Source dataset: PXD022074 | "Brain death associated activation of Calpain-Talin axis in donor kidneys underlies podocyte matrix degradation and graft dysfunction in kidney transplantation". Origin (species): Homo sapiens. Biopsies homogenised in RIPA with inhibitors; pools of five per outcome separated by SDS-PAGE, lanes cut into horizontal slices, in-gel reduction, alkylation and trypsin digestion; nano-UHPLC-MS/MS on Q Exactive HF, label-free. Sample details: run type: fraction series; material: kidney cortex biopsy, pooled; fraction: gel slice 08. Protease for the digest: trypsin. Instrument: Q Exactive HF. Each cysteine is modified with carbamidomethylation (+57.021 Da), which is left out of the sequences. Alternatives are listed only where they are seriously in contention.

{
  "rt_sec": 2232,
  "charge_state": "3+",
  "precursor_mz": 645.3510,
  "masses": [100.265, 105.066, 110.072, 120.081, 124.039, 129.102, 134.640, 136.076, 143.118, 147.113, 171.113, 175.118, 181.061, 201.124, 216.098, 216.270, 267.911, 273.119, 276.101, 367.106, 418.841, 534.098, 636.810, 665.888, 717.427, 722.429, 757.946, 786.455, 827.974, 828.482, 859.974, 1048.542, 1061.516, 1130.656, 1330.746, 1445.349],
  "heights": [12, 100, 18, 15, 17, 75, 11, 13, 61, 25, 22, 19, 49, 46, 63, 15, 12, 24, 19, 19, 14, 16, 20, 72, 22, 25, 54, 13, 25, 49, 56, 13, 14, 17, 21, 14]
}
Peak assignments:
129.102  y1-H2O
147.113  y1
216.098  b2
273.119  b3
276.101  int GM(ox)A
665.888  y12 2+
717.427  y6
722.429  y13 2+
757.946  y14 2+
827.974  y16-CH4SO 2+
828.482  y16-CH4SO 2+ iso1
859.974  y16 2+
1130.656  y10
Candidate: SQGM(ox)ALSLGDKINLSQKK
Chance of being right: 90%
Mods: oxidation on M4 | Chemical formula: C81H144N24O28S | Monoisotopic mass: 1933.0303 Da | Mass error: +0.5 ppm | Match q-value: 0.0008 | From protein: Coatomer subunit beta (COPB1, P53618) | Order taken from the database: S1-Q2, S7-L8, G9-I12, N13-K17